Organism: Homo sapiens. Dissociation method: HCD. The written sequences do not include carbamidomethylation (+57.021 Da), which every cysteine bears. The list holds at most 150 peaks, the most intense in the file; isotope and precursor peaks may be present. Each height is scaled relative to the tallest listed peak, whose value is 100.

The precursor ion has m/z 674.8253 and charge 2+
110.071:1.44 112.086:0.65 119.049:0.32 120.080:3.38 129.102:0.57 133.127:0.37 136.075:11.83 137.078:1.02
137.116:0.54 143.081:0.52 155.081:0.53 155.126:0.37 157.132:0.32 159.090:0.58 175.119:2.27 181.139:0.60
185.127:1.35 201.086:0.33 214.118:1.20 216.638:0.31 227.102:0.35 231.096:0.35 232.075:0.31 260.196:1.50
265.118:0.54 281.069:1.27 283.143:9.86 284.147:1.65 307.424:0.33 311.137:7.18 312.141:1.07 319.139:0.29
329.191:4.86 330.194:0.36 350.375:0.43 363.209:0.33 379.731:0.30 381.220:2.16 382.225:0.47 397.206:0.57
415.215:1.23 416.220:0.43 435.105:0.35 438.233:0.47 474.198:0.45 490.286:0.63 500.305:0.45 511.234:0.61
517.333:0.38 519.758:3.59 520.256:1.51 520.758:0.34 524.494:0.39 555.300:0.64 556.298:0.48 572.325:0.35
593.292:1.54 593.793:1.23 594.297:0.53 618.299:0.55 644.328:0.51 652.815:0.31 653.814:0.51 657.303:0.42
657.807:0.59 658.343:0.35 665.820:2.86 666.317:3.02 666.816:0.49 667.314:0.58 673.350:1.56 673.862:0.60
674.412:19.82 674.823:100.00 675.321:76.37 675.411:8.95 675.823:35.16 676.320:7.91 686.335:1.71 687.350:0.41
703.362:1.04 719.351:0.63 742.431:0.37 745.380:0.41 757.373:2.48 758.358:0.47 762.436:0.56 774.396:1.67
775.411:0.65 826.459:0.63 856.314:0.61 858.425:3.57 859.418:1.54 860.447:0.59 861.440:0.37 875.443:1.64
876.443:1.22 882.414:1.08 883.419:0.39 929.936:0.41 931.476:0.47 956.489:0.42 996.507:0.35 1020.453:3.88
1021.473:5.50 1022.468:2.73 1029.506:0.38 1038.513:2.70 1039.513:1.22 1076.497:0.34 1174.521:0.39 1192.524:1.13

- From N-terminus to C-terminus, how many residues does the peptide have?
  11 amino acid residues.

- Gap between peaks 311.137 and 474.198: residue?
  The gap equals 163.061 and corresponds to tyrosine (Y), which has a residue mass of 163.063.

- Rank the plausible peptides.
  YFYTAMSRPGR [99%]

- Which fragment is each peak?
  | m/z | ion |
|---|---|
| 175.119 | y1 |
| 329.191 | y3 |
| 572.325 | y5 |
| 703.362 | y6 |
| 774.396 | y7 |
| 875.443 | y8 |
| 438.233 | y8(2+) |
| 1038.513 | y9 |
| 519.758 | y9(2+) |
| 593.292 | y10(2+) |
| 311.137 | b2 |
| 474.198 | b3 |
| 1020.453 | b8 |
| 1174.521 | b10 |
| 555.300 | y5-NH3 |
| 686.335 | y6-NH3 |
| 757.373 | y7-NH3 |
| 858.425 | y8-NH3 |
| 1021.473 | y9-NH3 |
| 283.143 | a2 |
| 665.820 | precursor-H2O(2+) |
| 666.317 | precursor-NH3(2+) |
| 674.823 | precursor(2+) |
| 155.081 | internal PG |
| 265.118 | internal YT |
| 112.086 | R-NH3 immonium |
| 120.080 | F immonium |
| 136.075 | Y immonium |
| 137.078 | Y immonium M+1 |
| 284.147 | a2 M+1 |
| 312.141 | b2 M+1 |
| 330.194 | y3 M+1 |
| 520.256 | y9(2+) M+1 |
| 520.758 | y9(2+) M+2 |
| 556.298 | y5-NH3 M+1 |
| 593.793 | y10(2+) M+1 |
| 594.297 | y10(2+) M+2 |
| 666.816 | precursor-NH3(2+) M+1 |
| 667.314 | precursor-NH3(2+) M+2 |
| 675.321 | precursor(2+) M+1 |
| 675.823 | precursor(2+) M+2 |
| 676.320 | precursor(2+) M+3 |
| 876.443 | y8 M+1 |
| 1022.468 | y9-NH3 M+1 |
| 1039.513 | y9 M+1 |

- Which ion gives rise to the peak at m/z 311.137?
  It is b2 at m/z 311.137: the first 2 residues (YF), charge 1+.

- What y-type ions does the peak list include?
  y1, y3, y5, y6, y7, y8, y9 and y10.

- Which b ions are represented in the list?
  b2, b3, b8 and b10.